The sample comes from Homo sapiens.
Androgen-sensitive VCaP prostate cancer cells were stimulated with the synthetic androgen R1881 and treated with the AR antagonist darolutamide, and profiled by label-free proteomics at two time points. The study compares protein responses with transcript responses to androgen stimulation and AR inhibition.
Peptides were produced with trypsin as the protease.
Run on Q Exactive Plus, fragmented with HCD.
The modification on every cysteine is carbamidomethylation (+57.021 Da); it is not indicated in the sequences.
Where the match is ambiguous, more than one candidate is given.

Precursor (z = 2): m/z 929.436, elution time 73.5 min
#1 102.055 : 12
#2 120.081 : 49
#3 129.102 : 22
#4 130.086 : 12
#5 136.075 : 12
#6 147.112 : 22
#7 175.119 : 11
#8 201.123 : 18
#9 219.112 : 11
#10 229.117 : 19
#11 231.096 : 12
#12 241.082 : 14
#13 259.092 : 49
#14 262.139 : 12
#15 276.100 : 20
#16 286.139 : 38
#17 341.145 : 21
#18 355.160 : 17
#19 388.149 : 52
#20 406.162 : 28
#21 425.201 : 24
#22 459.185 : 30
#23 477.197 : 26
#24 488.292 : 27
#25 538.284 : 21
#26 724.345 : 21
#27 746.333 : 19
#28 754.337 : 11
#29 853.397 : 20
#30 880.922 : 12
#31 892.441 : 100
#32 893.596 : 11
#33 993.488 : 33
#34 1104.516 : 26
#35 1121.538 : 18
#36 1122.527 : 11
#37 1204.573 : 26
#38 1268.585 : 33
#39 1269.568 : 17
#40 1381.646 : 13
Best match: EEFAIM(ox)QTPAGELYDK
Estimated confidence: 99%
Formula: C82H124N18O29S | Theoretical neutral mass: 1856.8502 Da | Backbone bonds with an ion: 12 of 15 | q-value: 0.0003 | Protein match: Stalled ribosome sensor GCN1 (GCN1, Q92616) | Residues: 761-776 | Protein's organism: Homo sapiens | Precursor neutral mass: 1856.857 Da | Order not shown by the fragments: P9-A10, G11-E12
Matched peaks: 147.112 -> y_1+ | 262.139 -> y_2+ | 425.201 -> y_3+ | 538.284 -> y_4+ | 724.345 -> y_6+ | 892.441 -> y_8+ | 993.488 -> y_9+ | 1121.538 -> y_10+ | 1268.585 -> y_11+ | 1381.646 -> y_12+ | 259.092 -> b_2+ | 406.162 -> b_3+ | 477.197 -> b_4+ | 129.102 -> y_1-H2O+ | 130.086 -> y_1-NH3+ | 1104.516 -> y_10-NH3+ | 241.082 -> b_2-H2O+ | 388.149 -> b_3-H2O+ | 459.185 -> b_4-H2O+ | 102.055 -> a_1+ | 231.096 -> a_2+ | 219.112 -> int(FA) | 276.100 -> int(M(ox)Q) | 355.160 -> int(PAGE) | 120.081 -> F immonium | 136.075 -> Y immonium